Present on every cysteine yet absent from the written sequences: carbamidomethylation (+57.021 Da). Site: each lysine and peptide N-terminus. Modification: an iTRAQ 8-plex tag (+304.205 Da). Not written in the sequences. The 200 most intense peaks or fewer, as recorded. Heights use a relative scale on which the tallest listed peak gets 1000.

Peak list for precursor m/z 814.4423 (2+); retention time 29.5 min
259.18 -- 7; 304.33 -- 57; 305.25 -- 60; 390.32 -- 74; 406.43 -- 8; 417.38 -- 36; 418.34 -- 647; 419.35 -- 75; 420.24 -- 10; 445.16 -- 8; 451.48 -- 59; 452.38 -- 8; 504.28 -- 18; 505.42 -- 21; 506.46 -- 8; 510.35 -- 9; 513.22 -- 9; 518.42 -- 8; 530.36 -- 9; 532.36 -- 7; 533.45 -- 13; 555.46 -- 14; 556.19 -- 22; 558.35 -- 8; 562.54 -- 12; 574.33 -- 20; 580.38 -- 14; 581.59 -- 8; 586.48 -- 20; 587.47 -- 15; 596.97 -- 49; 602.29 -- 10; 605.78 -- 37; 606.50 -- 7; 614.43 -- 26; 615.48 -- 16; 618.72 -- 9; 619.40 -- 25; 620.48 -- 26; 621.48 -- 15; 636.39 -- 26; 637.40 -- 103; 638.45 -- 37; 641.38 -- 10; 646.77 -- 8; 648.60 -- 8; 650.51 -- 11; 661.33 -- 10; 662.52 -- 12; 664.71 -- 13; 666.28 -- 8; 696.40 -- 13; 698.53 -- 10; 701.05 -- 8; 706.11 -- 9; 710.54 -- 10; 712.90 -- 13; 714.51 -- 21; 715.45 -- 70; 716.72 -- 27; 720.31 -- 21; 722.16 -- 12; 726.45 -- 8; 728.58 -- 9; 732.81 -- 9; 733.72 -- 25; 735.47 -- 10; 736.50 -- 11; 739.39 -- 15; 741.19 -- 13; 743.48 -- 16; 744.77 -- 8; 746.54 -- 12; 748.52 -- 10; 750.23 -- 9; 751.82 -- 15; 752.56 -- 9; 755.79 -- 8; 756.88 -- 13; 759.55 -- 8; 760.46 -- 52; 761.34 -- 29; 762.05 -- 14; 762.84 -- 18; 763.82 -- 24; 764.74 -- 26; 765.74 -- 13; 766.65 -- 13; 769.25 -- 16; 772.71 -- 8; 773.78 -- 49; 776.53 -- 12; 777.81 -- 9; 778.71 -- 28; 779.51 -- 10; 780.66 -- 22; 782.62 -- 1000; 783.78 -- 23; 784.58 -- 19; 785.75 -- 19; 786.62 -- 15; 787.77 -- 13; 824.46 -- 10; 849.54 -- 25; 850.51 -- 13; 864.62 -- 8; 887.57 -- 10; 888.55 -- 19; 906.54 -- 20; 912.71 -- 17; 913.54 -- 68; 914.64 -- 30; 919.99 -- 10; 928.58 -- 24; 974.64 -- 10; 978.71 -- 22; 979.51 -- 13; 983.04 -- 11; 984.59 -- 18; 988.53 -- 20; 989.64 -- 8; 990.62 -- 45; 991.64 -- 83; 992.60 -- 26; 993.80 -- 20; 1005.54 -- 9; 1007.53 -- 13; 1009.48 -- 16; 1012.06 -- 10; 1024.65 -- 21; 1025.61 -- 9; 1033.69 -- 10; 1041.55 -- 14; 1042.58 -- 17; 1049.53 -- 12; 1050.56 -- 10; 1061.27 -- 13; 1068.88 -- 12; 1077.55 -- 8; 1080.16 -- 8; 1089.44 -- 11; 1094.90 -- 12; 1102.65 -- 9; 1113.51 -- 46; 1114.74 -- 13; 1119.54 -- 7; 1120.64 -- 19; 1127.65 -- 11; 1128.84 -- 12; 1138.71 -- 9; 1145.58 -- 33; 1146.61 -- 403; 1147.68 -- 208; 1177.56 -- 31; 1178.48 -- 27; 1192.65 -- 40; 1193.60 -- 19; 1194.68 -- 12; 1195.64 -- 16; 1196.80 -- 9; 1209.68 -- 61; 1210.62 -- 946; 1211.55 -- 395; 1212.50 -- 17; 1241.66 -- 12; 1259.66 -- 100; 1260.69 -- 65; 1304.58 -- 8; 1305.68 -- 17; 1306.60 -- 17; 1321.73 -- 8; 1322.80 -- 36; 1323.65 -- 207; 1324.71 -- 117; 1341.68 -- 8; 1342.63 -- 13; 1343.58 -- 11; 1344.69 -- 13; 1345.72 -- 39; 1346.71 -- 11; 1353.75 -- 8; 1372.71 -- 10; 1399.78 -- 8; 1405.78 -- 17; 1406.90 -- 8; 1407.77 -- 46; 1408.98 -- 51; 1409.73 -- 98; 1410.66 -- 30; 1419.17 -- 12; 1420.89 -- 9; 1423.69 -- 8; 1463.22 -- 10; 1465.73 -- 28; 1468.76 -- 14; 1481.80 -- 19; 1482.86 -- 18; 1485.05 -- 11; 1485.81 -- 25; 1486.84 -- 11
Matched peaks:
451.48	y1
637.40	y3
913.54	y5
1113.51	y7
1210.62	y8
418.34	b1
715.45	b4
991.64	b6
1177.56	b8
619.40	y3-18
620.48	y3-17
1192.65	y8-18
390.32	a1
419.35	b1 13C
452.38	y1 13C
638.45	y3 13C
914.64	y5 13C
992.60	b6 13C
1178.48	b8 13C
1193.60	y8-18 13C
1211.55	y8 13C
Top hit: LPAEM[+15.9949]EGEK
Confidence: very high
Mods: oxidation on M5
Error: -2.9 ppm
Explained intensity: 36%
Cleavages seen: 5 of 8
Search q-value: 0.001
Precursor neutral mass: 1626.870 Da
Residues whose order the peaks leave open: A3-E4, M5-E6, G7-E8

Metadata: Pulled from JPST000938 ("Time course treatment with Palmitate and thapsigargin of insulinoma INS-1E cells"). organism=Rattus rattus. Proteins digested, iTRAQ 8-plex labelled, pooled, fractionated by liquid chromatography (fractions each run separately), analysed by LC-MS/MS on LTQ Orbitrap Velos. Experimental condition: material: INS-1E insulinoma cells; strain: INS-1E. enzyme=trypsin. MS2 spectra: CID, acquired on LTQ Orbitrap Velos. Expect fragment mass errors of up to 0.5 m/z.